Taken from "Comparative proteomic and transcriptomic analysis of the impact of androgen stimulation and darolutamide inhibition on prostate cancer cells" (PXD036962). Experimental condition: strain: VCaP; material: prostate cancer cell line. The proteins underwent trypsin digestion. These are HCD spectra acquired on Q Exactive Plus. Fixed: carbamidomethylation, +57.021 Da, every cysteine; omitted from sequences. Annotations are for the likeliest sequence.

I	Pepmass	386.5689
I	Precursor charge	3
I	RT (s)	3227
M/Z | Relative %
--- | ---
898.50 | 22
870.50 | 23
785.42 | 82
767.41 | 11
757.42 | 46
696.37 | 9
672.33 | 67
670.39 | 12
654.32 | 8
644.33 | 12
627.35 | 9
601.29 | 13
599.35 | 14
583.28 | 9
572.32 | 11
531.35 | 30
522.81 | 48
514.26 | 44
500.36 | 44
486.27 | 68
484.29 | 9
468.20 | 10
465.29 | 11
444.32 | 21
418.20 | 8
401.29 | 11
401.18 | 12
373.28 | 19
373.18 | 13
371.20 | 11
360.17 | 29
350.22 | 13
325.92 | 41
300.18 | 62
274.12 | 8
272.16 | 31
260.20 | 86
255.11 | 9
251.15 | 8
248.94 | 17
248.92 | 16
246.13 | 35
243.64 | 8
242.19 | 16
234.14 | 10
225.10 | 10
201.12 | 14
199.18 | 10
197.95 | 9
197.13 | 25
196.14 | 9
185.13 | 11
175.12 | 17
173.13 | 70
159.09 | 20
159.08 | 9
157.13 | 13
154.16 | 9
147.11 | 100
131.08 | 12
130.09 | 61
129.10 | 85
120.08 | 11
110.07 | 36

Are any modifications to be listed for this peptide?
The answer is no.

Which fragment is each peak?
y1 +K (147.11), y2 +L (260.20), y3 +I (373.28), y4 +A (444.32), y5 +S (531.35), y8 2+ +REI (465.29), y9 2+ +D (522.81), b4 (514.26), b5 +I (627.35), b7 +SA (785.42), b8 +I (898.50), y1-H2O (129.10), y1-NH3 (130.09), y2-H2O (242.19), b6-H2O (696.37), b7-H2O (767.41), a2 (201.12), a4 (486.27), a5 (599.35), a7 (757.42), a8 (870.50), internal ISA (272.16), internal DRE (401.18)

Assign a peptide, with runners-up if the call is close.
IDREISAILK
Estimated confidence: almost certain, 99%

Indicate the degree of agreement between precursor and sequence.
Calculated m/z: 386.5678; error: +2.8 ppm.

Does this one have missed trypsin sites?
After R3; 1 in total.

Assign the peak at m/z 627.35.
Identity of m/z 627.35: b5 - the first 5 residues (IDREI), charge 1+.

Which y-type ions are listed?
y1, y2, y3, y4, y5, y8 and y9.